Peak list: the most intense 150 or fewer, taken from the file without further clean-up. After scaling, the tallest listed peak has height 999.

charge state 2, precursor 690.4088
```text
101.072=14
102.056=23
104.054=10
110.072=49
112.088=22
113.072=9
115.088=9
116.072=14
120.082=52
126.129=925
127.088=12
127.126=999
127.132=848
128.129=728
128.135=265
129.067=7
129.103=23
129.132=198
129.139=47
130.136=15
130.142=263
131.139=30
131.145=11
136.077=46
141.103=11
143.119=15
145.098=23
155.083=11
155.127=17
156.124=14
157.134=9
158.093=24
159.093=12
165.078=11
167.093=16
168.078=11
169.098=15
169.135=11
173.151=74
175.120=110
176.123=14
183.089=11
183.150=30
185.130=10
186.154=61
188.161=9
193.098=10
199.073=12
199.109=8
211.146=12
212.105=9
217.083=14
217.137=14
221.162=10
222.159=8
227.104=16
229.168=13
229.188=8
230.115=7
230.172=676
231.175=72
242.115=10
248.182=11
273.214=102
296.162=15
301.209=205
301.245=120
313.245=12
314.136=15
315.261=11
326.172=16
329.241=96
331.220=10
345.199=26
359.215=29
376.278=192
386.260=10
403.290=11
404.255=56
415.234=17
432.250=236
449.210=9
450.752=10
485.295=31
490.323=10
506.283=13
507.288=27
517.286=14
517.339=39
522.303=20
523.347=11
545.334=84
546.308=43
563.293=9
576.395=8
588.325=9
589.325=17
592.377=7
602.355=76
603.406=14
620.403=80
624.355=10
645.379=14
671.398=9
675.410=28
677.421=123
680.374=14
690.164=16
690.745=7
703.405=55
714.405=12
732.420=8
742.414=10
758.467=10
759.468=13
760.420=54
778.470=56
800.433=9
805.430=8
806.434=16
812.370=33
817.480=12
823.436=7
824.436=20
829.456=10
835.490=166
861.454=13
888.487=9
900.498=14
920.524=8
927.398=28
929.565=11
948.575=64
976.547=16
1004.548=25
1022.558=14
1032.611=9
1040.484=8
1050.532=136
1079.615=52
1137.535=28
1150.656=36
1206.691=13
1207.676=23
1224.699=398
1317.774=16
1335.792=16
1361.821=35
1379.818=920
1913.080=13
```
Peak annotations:
y1 +K(tmt) 376.28
y2 +F 523.35
y3 +P 620.40
y4 +G 677.42
y5 +T 778.47
y6 +G 835.49
y7 +I 948.58
y8 +M 1079.62
b1 +(tmt)-A 301.21
b2 +M 432.25
b3 +I 545.33
b4 +G 602.36
b5 +T 703.41
b6 +G 760.42
b8 +PF 1004.55
y6-H2O 817.48
b6-H2O 742.41
a1 273.21
a2 404.26
a3 517.34
a5 675.41
a8 976.55
prec 1379.82
immonium M 104.05
immonium F 120.08
whole tag 230.17
reporter 126.13
reporter 127.13
reporter 127.13
reporter 128.13
reporter 128.14
reporter 129.13
reporter 129.14
reporter 130.14
reporter 130.14
reporter 131.14
reporter 131.15
whole tag 13C 231.18
Interpretation: (tmt)-AMIGTGPFK(tmt)
How sure: 0.99
Formula: C58[13C]8H108N12[15N]2O15S | Intensity explained: 75% | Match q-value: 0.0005 | Protein's organism: Cupriavidus necator | Order not fixed by the main ion series: none

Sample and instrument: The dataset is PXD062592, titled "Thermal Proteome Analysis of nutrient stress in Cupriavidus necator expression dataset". The sample comes from Cupriavidus necator H16. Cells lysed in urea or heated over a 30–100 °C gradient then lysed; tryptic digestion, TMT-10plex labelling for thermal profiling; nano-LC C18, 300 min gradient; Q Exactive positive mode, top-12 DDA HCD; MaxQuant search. Experimental condition: strain: H16; material: cells. Enzyme used for proteolysis: trypsin. What were the spectra measured on? Q Exactive. The software merged each recognised isotope cluster into one peak at charge 1.